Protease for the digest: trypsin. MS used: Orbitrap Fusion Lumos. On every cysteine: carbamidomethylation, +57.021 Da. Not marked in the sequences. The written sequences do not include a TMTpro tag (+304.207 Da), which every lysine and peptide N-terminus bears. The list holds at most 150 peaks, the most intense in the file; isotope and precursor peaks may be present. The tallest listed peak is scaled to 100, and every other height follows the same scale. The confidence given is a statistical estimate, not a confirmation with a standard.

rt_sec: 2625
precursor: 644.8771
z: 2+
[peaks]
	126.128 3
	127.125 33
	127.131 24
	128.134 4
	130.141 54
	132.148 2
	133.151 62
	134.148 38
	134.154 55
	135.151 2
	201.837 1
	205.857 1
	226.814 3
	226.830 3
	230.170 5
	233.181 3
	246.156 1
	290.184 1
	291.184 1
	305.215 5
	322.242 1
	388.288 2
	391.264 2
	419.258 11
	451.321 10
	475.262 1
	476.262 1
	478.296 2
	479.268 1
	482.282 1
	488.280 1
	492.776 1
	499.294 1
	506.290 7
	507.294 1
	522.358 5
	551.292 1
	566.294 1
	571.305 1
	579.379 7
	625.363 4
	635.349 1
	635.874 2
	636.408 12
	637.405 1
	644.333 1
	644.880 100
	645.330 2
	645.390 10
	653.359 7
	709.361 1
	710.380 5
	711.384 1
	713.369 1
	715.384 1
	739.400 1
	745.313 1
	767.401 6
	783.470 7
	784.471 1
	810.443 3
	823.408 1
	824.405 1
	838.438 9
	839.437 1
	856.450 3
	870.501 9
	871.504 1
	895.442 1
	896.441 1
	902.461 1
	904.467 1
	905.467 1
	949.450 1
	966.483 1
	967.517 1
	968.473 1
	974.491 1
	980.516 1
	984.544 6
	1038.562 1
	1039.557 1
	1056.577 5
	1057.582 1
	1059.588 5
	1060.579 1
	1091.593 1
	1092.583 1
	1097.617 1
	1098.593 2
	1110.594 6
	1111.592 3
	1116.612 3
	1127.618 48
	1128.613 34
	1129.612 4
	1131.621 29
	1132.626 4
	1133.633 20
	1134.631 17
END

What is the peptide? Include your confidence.
NSFGGAK 0.99

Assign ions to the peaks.
  451.321 y1 +K
  522.358 y2 +A
  579.379 y3 +G
  783.470 y5 +FG
  870.501 y6 +S
  419.258 b1 +N
  506.290 b2 +S
  653.359 b3 +F
  710.380 b4 +G
  767.401 b5 +G
  838.438 b6 +A
  488.280 b2-H2O
  635.349 b3-H2O
  391.264 a1
  478.296 a2
  625.363 a3
  810.443 a6
  635.874 prec-H2O²⁺
  644.880 prec²⁺
  305.215 whole tag
  126.128 reporter ion
  127.125 reporter ion
  127.131 reporter ion
  128.134 reporter ion
  130.141 reporter ion
  132.148 reporter ion
  133.151 reporter ion
  134.148 reporter ion
  134.154 reporter ion
  135.151 reporter ion
  507.294 b2 M+1
  711.384 b4 M+1
  784.471 y5 M+1
  839.437 b6 M+1
  871.504 y6 M+1

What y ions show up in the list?
y1, y2, y3, y5 and y6.

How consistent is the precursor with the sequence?
The calculated value is m/z 644.8789, and the resulting error is -2.8 ppm.

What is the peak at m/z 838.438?
The peak at m/z 838.438 belongs to b6, i.e. the first 6 residues (NSFGGA), charge 1+.

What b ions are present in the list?
b1, b2, b3, b4, b5 and b6.